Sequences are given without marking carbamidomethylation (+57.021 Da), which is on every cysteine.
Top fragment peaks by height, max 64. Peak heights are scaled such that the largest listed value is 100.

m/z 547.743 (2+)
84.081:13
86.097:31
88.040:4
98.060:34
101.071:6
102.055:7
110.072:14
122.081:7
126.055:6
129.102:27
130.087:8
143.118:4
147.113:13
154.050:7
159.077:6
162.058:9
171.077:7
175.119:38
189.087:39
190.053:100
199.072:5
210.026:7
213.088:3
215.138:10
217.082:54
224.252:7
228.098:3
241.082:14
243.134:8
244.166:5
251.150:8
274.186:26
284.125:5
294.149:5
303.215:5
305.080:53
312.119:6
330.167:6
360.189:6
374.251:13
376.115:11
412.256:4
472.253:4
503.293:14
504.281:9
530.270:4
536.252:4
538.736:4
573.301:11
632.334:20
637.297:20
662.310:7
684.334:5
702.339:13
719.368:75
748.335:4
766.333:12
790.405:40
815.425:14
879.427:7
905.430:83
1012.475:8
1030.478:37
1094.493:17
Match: (+42.01)-M(+15.99)DASEEAKR
Probability: 0.99
Modifications: acetylation on the N-terminus and oxidation on M1
Elemental formula: C42H71N13O19S
Bond coverage: 8 of 8
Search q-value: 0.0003
Protein's organism: Saccharomyces cerevisiae
Neutral mass: 1093.471 Da
Stretches of unproven order: none
Fragment matches: y1 +R at 175.12, y2 +K at 303.22, y3 +A at 374.25, y4 +E at 503.29, y5 +E at 632.33, y6 +S at 719.37, y6(2+) at 360.19, y7 +A at 790.41, y8 +D at 905.43, b1 +(+42.01)-M(+15.99) at 190.05, b2 +D at 305.08, b3 +A at 376.12, y6-NH3 at 702.34, b2-CH4SO at 241.08, b3-CH4SO at 312.12, a1 at 162.06, precursor-H2O(2+) at 538.74, internal AS at 159.08, internal SE-CO at 189.09, internal SE-H2O at 199.07, internal SE at 217.08, Imm-K-NH3 at 84.08, Imm-D at 88.04, Imm-E at 102.06

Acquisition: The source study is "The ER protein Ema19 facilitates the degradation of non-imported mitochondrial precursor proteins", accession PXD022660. The study covers Chlamydomonas reinhardtii and Saccharomyces cerevisiae. Cleavage enzyme: trypsin. Spectrometer: Q Exactive HF. Fragment m/z values are singly charged equivalents where a charge could be assigned, and as recorded otherwise.